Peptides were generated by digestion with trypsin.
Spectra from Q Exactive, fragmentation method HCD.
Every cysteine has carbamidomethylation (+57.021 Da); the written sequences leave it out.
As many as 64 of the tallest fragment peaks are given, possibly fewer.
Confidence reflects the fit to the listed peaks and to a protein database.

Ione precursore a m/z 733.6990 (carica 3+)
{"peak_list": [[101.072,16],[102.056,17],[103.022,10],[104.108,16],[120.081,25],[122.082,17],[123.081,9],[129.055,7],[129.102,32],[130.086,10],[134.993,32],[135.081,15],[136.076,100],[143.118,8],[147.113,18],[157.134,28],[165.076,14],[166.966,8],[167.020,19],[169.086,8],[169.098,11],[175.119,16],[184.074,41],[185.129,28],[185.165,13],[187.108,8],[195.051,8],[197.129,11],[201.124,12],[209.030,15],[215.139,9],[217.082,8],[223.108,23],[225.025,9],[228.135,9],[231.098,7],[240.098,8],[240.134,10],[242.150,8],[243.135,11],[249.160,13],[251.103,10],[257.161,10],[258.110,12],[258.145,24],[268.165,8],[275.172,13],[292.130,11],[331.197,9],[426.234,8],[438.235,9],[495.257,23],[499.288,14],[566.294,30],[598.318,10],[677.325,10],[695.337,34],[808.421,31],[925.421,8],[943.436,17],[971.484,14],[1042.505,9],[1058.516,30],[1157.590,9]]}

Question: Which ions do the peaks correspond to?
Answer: y1 +K 147.113, y2 +Q 275.172, y3 +Y 438.235, y4 +G 495.257, y5 +A 566.294, y6 +E 695.337, y7 +I 808.421, y8 +Y 971.484, y9 +S 1058.516, y10 +V 1157.590, b2 +AL 185.129, b6 598.318, b9 +DTE 943.436, b10 +V 1042.505, y1-H2O 129.102, y1-NH3 130.086, y2-H2O 257.161, y2-NH3 258.145, y6-H2O 677.325, b9-H2O 925.421, a2 157.134, internal VS-H2O 169.098, internal VS 187.108, internal LE-CO 215.139, internal DT 217.082, internal SY-CO 223.108, internal TE 231.098, internal EQ-H2O 240.098, internal LE 243.135, internal SY 251.103, internal EQ 258.110, internal YQ 292.130, Q immonium 101.072, E immonium 102.056, Y immonium 136.076

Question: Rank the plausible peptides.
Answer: ALEQGVDTEVVSYIEAGYQK [very high]